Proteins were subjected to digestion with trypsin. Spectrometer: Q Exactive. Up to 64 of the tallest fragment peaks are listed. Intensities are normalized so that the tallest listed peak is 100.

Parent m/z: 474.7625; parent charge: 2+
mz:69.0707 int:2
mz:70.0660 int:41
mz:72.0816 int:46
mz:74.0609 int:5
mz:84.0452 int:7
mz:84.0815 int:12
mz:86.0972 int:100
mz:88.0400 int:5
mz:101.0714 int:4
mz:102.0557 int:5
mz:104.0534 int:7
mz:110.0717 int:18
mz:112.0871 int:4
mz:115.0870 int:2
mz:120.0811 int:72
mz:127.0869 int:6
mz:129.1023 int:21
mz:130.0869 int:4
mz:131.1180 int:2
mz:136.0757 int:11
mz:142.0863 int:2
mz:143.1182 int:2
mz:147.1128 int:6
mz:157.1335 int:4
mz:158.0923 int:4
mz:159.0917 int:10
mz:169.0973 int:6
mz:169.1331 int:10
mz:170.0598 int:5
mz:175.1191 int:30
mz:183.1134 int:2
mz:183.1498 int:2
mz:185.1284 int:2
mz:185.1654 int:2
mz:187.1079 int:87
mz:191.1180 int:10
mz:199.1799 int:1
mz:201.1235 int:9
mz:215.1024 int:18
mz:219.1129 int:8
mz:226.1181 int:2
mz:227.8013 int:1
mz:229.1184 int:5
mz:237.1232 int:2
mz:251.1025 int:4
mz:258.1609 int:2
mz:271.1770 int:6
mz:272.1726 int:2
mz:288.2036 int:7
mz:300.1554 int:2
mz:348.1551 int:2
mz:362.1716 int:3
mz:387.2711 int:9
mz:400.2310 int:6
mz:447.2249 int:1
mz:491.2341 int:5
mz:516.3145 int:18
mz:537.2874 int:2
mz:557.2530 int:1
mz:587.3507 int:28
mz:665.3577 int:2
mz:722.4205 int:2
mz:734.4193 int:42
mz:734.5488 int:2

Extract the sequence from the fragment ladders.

The neutral mass calculated from the precursor m/z 474.7625 and charge 2+ is 947.510 Da.

y ladder (C-terminus first), start = water + proton (19.018):
y1 175.1191: +156.1013 = R
y2 288.2036: +113.0845 = L/I
y3 387.2711: +99.0675 = V
y4 516.3145: +129.0434 = E
y5 587.3507: +71.0362 = A
y6 734.4193: +147.0686 = F
From the last y ion to the intact peptide (MH+): 214.10 = possibly D + V (order not shown)

With a proton (1.007) as the starting point, the b ladder from the N-terminus reads:
b2 215.1024: +214.0951 = possibly D + V (order not shown)
b3 362.1716: +147.0692 = F

Together the steps give {214.0951}FAEVLR, with each open stretch written as its mass. I and L are not distinguished.

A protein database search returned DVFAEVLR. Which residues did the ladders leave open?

DV accounts for the 214.0951 gap (calc. 214.095).
The peptide's calculated mass is 947.508 Da.

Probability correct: 99%
Annotated peaks: imm(V) (72.0816); imm(E-H2O) (84.0452); imm(L/I) (86.0972); a1 (88.0400); imm(E) (102.0557); imm(R-NH3) (112.0871); imm(F) (120.0811); y1-NH3 (158.0923); y1 (175.1191); a2 (187.1079); int(FA-CO) (191.1180); int(EV-CO) (201.1235); b2 (215.1024); int(FA) (219.1129); int(EV) (229.1184); y2-NH3 (271.1770); y2 (288.2036); int(AEV) (300.1554); int(FAE) (348.1551); b3 (362.1716); y3 (387.2711); int(VFAE) (447.2249); y4 (516.3145); y5 (587.3507); y6 (734.4193)